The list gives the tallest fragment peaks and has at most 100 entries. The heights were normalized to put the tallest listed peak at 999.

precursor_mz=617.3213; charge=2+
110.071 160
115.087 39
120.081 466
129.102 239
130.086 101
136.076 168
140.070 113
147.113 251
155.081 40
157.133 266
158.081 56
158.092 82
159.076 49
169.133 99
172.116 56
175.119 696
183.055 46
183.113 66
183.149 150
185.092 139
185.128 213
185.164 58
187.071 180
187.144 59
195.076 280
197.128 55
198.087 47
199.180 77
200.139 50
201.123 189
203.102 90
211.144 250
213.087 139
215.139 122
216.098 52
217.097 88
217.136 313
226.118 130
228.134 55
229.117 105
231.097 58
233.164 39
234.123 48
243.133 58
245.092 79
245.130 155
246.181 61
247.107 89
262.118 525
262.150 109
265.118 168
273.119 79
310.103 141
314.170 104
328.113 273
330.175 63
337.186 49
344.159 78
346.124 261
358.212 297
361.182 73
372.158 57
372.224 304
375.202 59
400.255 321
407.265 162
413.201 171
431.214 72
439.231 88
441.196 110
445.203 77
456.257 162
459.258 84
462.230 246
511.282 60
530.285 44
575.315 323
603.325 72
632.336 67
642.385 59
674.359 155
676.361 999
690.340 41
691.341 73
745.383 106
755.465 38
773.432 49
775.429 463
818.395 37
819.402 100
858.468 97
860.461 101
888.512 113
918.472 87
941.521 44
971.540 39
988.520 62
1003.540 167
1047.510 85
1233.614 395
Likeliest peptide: ETDLVTITADR (secure)
Modifications: none
Chemical formula: C51H88N14O21
Calculated mass: 1232.6248 Da
Fragment ions:
| m/z | ion |
|---|---|
| 175.119 | y(1) |
| 361.182 | y(3) |
| 462.230 | y(4) |
| 575.315 | y(5) |
| 676.361 | y(6) |
| 775.429 | y(7) |
| 888.512 | y(8) |
| 1003.540 | y(9) |
| 231.097 | b(2) |
| 346.124 | b(3) |
| 158.092 | y(1)-NH3 |
| 273.119 | y(2)-NH3 |
| 344.159 | y(3)-NH3 |
| 445.203 | y(4)-NH3 |
| 330.175 | y(6)-NH3 2+ |
| 213.087 | b(2)-H2O |
| 328.113 | b(3)-H2O |
| 441.196 | b(4)-H2O |
| 203.102 | a(2) |

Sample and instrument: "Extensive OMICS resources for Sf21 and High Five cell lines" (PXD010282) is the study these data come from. The study covers Spodoptera frugiperda and Trichoplusia ni. Recorded for this sample: strain: Sf21; material: cells; extract: tryptic peptides, high pH reversed-phase prefractionated; method: MaxQuant Andromeda peak list, HCD FTMS. Peptides were generated by digestion with trypsin. Peaks come from MaxQuant's processed lists, in which most multiply charged fragments are given as 1+.